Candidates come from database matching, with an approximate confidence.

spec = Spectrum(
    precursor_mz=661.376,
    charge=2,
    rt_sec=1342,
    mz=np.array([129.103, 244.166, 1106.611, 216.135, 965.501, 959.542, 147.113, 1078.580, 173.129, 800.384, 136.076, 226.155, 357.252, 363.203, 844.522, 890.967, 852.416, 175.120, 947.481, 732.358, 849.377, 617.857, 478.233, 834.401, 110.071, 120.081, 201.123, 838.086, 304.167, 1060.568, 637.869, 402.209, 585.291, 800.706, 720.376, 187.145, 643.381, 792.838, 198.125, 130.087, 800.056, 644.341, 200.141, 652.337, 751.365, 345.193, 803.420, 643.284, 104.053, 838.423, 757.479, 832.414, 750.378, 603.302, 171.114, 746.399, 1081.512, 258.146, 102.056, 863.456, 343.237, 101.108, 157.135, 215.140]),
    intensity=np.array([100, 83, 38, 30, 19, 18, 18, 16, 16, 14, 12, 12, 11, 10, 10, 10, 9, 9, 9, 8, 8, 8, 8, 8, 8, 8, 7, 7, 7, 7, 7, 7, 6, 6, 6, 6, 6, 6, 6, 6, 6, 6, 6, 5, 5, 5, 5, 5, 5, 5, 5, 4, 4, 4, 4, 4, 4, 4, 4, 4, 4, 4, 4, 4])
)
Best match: SKFDSSVTIIPK
Probability correct: 99%
Modified residues: none | Elemental formula: C60H100N14O19 | Matched intensity: 69% | Backbone bonds with an ion: 10 of 11 | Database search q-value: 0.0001 | Taxon: Methanococcus maripaludis
Identified fragments: 147.113: y1; 244.166: y2; 357.252: y3; 757.479: y7; 844.522: y8; 959.542: y9; 1106.611: y10; 617.857: y11^2+; 216.135: b2; 363.203: b3; 478.233: b4; 751.365: b7; 852.416: b8; 965.501: b9; 1078.580: b10; 129.103: y1-18; 130.087: y1-17; 226.155: y2-18; 198.125: b2-18; 345.193: b3-18; 834.401: b8-18; 947.481: b9-18; 1060.568: b10-18; 173.129: int. VT-28; 187.145: int. TI-28; 201.123: int. VT; 215.140: int. TI; 101.108: immonium K; 120.081: immonium F

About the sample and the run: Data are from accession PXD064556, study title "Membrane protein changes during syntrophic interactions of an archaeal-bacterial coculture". Species listed for the study: Nitratidesulfovibrio vulgaris str. Hildenborough and Methanococcus maripaludis S2. Sample conditions: treatment: monoculture; material: whole cells; medium: CCMA medium, anaerobic, 37 °C; time: stationary phase. Enzymatic digestion was performed using trypsin. These are HCD spectra acquired on Orbitrap Exploris 480.